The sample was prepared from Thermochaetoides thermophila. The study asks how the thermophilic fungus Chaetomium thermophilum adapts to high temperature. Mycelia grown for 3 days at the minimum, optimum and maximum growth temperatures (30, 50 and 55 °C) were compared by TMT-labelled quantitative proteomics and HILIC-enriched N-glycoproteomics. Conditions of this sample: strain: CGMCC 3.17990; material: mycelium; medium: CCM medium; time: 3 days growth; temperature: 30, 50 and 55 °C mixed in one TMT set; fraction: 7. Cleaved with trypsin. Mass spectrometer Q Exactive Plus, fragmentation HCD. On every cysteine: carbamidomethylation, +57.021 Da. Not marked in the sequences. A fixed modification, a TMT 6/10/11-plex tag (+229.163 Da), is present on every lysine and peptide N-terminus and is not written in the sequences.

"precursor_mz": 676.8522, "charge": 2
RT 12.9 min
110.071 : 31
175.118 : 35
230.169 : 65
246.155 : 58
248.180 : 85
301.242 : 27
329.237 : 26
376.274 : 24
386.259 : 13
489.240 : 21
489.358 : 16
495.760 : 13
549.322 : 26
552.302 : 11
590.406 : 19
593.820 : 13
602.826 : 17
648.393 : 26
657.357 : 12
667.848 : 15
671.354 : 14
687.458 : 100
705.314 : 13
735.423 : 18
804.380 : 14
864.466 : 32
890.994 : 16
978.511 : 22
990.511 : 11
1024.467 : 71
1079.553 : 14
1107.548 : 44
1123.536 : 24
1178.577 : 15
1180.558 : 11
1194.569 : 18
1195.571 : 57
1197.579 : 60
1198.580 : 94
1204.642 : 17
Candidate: VGYVSENEAR
Confidence in the match: confident, 99%
Modified residues: only the fixed ones; Molecular formula: C55[13C]4H94N15[15N]O20; Calculated mass: 1351.6935 Da; Share of listed intensity explained: 46%; Bonds covered: 9 of 9; Species: Chaetomium thermophilum; Neutral mass: 1351.690 Da; Order not shown by the fragments: none
Peak annotations:
- y1, 175.118
- intact tag, 230.169
- y2, 246.155
- a1, 301.242
- b1, 329.237
- b2, 386.259
- y4, 489.240
- b3, 549.322
- b4, 648.393
- p-H2O^2, 667.848
- y6, 705.314
- b5, 735.423
- y7, 804.380
- b6, 864.466
- b7, 978.511
- y9, 1024.467
- a8, 1079.553
- b8, 1107.548
- b9, 1178.577